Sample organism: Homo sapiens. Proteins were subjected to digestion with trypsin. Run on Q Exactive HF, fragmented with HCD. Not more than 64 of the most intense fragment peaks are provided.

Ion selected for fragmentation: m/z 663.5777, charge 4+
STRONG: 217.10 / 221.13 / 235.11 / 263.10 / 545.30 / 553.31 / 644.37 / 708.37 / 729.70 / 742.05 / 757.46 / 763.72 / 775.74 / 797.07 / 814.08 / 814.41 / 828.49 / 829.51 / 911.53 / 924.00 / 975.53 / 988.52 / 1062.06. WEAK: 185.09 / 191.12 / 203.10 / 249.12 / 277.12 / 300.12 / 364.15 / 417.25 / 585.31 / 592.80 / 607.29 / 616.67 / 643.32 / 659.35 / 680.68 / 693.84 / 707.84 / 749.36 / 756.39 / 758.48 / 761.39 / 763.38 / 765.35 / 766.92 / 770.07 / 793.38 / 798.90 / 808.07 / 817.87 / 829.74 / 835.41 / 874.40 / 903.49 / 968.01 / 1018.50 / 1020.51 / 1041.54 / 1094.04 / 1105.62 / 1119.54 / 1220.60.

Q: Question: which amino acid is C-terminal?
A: The residue is arginine (R).

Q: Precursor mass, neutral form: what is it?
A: The neutral mass is 2650.282 Da, from (m/z − 1.00728) × 4.

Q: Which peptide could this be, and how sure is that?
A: FDTTFESARPTQTH(cam)M(ox)ALVQLER
P(correct): 0.85
Alternatives: nothing close

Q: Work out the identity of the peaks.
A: 235.11 (a2) | 263.10 (b2) | 364.15 (b3) | 417.25 (y3) | 545.30 (y4) | 553.31 (y9-CH4SO 2+) | 585.31 (y9 2+) | 644.37 (y5) | 680.68 (y17 3+) | 729.70 (y18 3+) | 757.46 (y6) | 763.38 (y19 3+) | 763.72 (y19 3+ 13C) | 797.07 (y20 3+) | 828.49 (y7) | 835.41 (y21 3+) | 911.53 (y8-CH4SO) | 975.53 (y8) | 988.52 (y17-CH4SO 2+) | 1020.51 (y17 2+) | 1062.06 (y18-CH4SO 2+) | 1094.04 (y18 2+) | 1105.62 (y9-CH4SO)

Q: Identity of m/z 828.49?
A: The peak at m/z 828.49 comes from y7, that is, the last 7 residues (ALVQLER), charge 1+.

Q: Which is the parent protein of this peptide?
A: NAD-dependent protein deacylase sirtuin-6 (SIRT6, Q8N6T7), residues 82 to 103.

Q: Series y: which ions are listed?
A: y3, y4, y5, y6, y7, y8, y9, y17, y18, y19, y20 and y21.